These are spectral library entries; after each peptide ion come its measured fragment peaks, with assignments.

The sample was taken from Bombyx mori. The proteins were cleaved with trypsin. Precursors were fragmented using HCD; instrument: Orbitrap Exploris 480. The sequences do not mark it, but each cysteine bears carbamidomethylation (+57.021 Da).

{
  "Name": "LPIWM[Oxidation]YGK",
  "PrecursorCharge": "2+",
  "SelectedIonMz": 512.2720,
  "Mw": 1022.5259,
  "ions": {"110.072": 163, "115.087": 55, "120.081": 529, "128.107": 47, "129.103": [336, "y1-H2O"], "130.067": 57, "130.087": [186, "y1-NH3"], "136.076": [262, "Imm-Y"], "141.103": 37, "143.118": 40, "147.113": [258, "y1"], "159.092": [138, "Imm-W"], "175.088": 61, "175.119": 82, "181.098": 36, "183.150": [999, "a2"], "186.125": [46, "y2-H2O"], "199.181": 62, "201.124": 38, "204.134": [125, "y2"], "207.113": 104, "211.145": [393, "b2"], "212.143": 37, "215.140": 39, "221.128": 38, "226.120": 44, "228.135": 49, "235.108": 475, "240.135": 37, "248.162": 52, "263.103": 90, "263.140": 120, "264.142": 140, "267.150": 36, "300.172": [41, "int. IW"], "307.141": 56, "324.121": 45, "329.183": 36, "334.122": [92, "int. WM[Oxidation]"], "367.198": [218, "y3"], "378.179": 51, "397.225": [79, "int. PIW"], "423.731": [162, "y7-CH4SO²⁺"], "447.210": [45, "int. IWM[Oxidation]"], "450.236": [125, "y4-CH4SO"], "455.729": [523, "y7²⁺"], "457.253": 48, "475.289": 41, "514.234": [150, "y4"], "544.259": [77, "int. PIWM[Oxidation]"], "619.290": 40, "636.316": [426, "y5-CH4SO"], "647.350": 39, "689.430": 56, "700.313": [726, "y5"], "717.413": 48, "749.402": [255, "y6-CH4SO"], "760.456": 122, "797.494": 120, "813.397": [349, "y6"], "817.382": 57, "846.452": [212, "y7-CH4SO"], "847.443": 56, "910.451": [185, "y7"]}
}
Confidence in the match: near certain

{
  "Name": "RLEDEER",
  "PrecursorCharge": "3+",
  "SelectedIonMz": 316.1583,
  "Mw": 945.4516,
  "ions": {"101.071": 77, "102.055": [763, "Imm-E"], "110.072": 279, "112.087": [222, "Imm-R-NH3"], "115.087": 84, "116.071": 134, "120.081": 662, "121.603": 95, "128.107": 76, "129.066": 101, "129.103": 999, "130.050": 117, "130.087": 329, "136.076": 188, "141.103": 73, "143.118": 68, "147.113": 490, "157.110": [181, "y1-H2O"], "157.134": 108, "158.093": [156, "y1-NH3"], "159.077": 94, "173.092": 99, "174.136": 84, "175.119": [909, "y1"], "183.150": 103, "185.165": 152, "187.108": 92, "187.144": 95, "197.129": 152, "197.166": 79, "201.124": 97, "204.135": 123, "215.140": 85, "242.199": [281, "a2"], "244.167": 170, "270.193": [608, "b2"], "272.145": 112, "286.153": [189, "y2-H2O"], "290.146": 154, "298.016": 74, "300.930": 105, "304.162": [510, "y2"], "306.689": 112, "307.210": 133, "371.242": [120, "a3"], "387.195": 69, "389.250": 165, "399.236": [178, "b3"], "403.232": 85, "415.194": [168, "y3-H2O"], "418.204": 124, "419.190": 134, "422.184": 91, "433.204": [150, "y3"], "496.254": [70, "b4-H2O"], "502.334": 275, "514.266": [220, "b4"], "517.275": 127, "518.255": 123, "519.265": 71, "535.272": 113, "543.283": 117, "548.228": [130, "y4"], "561.295": 174}
}
Confidence in the match: near certain